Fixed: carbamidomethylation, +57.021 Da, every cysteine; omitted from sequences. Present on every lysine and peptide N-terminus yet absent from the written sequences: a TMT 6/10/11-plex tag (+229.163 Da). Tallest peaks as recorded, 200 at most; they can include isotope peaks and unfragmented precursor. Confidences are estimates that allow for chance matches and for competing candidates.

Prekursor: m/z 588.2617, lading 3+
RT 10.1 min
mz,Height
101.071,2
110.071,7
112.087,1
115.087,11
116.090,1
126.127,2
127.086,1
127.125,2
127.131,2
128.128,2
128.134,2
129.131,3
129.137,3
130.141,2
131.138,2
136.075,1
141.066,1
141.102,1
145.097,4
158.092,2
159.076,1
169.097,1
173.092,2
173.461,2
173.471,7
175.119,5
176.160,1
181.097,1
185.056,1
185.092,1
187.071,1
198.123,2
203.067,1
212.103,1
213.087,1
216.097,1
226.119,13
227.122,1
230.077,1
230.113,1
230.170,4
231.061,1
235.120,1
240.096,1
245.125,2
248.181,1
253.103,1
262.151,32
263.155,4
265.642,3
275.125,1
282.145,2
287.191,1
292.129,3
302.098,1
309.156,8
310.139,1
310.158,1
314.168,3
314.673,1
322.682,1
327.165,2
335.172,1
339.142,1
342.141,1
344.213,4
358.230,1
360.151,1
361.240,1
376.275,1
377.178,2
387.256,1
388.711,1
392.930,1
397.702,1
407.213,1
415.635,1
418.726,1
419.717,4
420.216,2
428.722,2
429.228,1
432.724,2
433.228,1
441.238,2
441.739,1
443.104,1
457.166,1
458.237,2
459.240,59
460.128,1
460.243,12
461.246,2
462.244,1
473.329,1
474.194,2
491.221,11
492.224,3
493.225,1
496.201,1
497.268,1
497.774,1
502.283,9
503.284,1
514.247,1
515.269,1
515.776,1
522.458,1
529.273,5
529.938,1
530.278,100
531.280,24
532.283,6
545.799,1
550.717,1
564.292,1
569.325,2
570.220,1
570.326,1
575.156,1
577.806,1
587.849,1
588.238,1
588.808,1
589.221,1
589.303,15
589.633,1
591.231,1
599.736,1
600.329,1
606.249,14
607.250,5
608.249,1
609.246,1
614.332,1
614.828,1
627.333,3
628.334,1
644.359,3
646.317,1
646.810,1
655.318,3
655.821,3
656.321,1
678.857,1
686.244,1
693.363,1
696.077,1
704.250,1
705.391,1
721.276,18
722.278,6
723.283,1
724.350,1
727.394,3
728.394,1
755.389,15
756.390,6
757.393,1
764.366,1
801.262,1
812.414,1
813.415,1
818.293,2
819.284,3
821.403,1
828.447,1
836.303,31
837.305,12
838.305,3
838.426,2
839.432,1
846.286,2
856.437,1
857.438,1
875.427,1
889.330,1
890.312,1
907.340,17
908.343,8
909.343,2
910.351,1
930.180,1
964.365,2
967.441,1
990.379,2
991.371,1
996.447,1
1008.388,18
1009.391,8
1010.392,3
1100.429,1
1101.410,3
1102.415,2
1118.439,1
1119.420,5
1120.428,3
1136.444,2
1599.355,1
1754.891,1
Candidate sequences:
1. NDAPQTADDDNDSR - very strong
Mods: only the fixed ones; Molecular formula: C65[13C]4H108N21[15N]O32; Theoretical neutral mass: 1761.7605 Da; Share of listed intensity explained: 76%; Bond coverage: 13 of 13; Source protein: E3 ubiquitin ligase complex SCF subunit (CTHT_0027110, G0S6W5); Position in protein: 71-84; Protein's organism: Chaetomium thermophilum; Precursor neutral mass: 1761.763 Da; Order not shown by the fragments: none
Ions assigned: 101.071 is Q immonium, 112.087 is R-NH3 immonium, 126.127 is reporter, 127.125 is reporter, 127.131 is reporter, 128.128 is reporter, 128.134 is reporter, 129.131 is reporter, 129.137 is reporter, 130.141 is reporter, 131.138 is reporter, 141.102 is AP-CO internal, 145.097 is TA-CO internal, 158.092 is y1-NH3+, 159.076 is DA-CO internal, 169.097 is AP internal, 173.092 is TA internal, 175.119 is y1+, 185.056 is DS-H2O internal, 187.071 is DA internal, 198.123 is PQ-CO internal, 203.067 is DS internal, 212.103 is QT-H2O internal, 226.119 is PQ internal, 227.122 is PQ internal 13C, 230.077 is DN internal, 230.113 is QT internal, 230.170 is tag ion, 231.061 is DD internal, 245.125 is y2-NH3+, 262.151 is y2+, 263.155 is y2+ 13C, 302.098 is ADD internal, 309.156 is PQT-H2O internal, 310.158 is PQT-H2O internal 13C, 327.165 is PQT internal, 344.213 is b1+, 360.151 is y3-NH3+, 377.178 is y3+, 459.240 is b2+, 460.128 is DDDN internal, 460.243 is b2+ 13C, 461.246 is b2+ 13C2, 474.194 is y4-NH3+, 491.221 is y4+, 492.224 is y4+ 13C, 493.225 is y4+ 13C2, 502.283 is a3+, 503.284 is a3+ 13C, 530.278 is b3+, 531.280 is b3+ 13C, 532.283 is b3+ 13C2, 606.249 is y5+, 607.250 is y5+ 13C, 608.249 is y5+ 13C2, 627.333 is b4+, 628.334 is b4+ 13C, 704.250 is y6-NH3+, 721.276 is y6+, 722.278 is y6+ 13C, 723.283 is y6+ 13C2, 727.394 is a5+, 728.394 is a5+ 13C, 755.389 is b5+, 756.390 is b5+ 13C, 757.393 is b5+ 13C2, 818.293 is y7-H2O+, 828.447 is a6+, 836.303 is y7+, 837.305 is y7+ 13C, 838.305 is y7+ 13C2, 838.426 is b6-H2O+, 839.432 is b6-H2O+ 13C, 856.437 is b6+, 889.330 is y8-H2O+, 890.312 is y8-NH3+, 907.340 is y8+, 908.343 is y8+ 13C, 909.343 is y8+ 13C2, 910.351 is y8+ 13C3, 990.379 is y9-H2O+, 1008.388 is y9+, 1009.391 is y9+ 13C, 1010.392 is y9+ 13C2, 1118.439 is y10-H2O+, 1119.420 is y10-NH3+, 1120.428 is y10-NH3+ 13C, 1136.444 is y10+

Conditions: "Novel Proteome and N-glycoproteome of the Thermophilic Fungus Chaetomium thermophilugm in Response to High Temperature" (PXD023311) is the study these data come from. Taxonomy: Thermochaetoides thermophila. Conditions of this sample: strain: CGMCC 3.17990; material: mycelium; medium: CCM medium; time: 3 days growth; temperature: 30, 50 and 55 °C mixed in one TMT set; fraction: 1. Enzyme: trypsin. The fragmentation method was HCD, and the measurements were made on Q Exactive Plus.